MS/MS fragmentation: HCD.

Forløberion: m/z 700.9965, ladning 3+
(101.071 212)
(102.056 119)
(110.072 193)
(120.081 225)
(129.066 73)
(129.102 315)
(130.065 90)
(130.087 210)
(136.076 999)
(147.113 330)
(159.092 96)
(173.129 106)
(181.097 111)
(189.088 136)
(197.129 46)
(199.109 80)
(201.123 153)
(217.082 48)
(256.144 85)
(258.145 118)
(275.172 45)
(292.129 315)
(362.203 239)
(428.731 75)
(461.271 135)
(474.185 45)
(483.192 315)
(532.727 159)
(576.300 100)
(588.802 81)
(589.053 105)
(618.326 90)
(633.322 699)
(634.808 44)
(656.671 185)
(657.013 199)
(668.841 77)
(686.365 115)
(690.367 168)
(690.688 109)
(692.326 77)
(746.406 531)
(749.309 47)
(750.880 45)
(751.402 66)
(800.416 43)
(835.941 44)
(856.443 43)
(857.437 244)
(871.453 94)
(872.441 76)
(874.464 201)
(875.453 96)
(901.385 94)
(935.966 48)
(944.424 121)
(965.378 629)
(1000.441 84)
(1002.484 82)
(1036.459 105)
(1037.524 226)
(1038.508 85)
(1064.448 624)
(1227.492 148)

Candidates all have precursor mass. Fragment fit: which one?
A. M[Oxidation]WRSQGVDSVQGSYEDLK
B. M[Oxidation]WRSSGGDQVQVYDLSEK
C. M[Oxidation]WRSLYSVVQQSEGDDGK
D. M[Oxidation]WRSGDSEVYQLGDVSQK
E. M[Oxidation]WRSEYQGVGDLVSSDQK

D fits best. How many b and y ions match? 2 for A, 1 for B, 1 for C, 14 for D and 2 for E.

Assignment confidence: 0.99
Annotation: y1 = 147.113, y2 = 275.172, y3 = 362.203, y4 = 461.271, y5 = 576.300, y6 = 633.322, y7 = 746.406, y8 = 874.464, y9 = 1037.524, b6 = 749.309, b8 = 965.378, b8 2+ = 483.192, b9 = 1064.448, b9 2+ = 532.727, y1-H2O = 129.102, y1-NH3 = 130.087, y2-NH3 = 258.145, y8-NH3 = 857.437, y8-H2O 2+ = 428.731, b8-CH4SO = 901.385, b8-H2O 2+ = 474.185, a9 = 1036.459, internal SE-CO = 189.088, internal SE = 217.082, internal YQ = 292.129, Q immonium = 101.071, E immonium = 102.056, Y immonium = 136.076, W immonium = 159.092